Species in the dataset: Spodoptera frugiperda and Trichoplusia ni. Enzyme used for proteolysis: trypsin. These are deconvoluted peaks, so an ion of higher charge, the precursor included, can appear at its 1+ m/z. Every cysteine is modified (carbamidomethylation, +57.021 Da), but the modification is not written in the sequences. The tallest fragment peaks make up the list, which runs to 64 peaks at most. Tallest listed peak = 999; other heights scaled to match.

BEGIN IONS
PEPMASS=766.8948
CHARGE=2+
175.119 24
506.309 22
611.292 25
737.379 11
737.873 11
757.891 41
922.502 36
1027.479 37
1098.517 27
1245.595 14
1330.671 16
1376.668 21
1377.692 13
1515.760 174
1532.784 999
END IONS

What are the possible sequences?
RPQNDSSLEAFIR
Conf.: high

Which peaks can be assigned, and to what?
1532.78  prec
757.89  prec-18(2+)
1027.48  b9
922.50  y8
1098.52  b10
611.29  b5
175.12  y1
506.31  y4
1376.67  y12
1245.60  b11

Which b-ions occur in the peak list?
b5, b9, b10 and b11.

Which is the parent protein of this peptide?
Stromal membrane-associated protein 1 (LOC118277361, A0A9R0EQE2, Spodoptera frugiperda), residues 108 to 120 (shared; other genes: 2).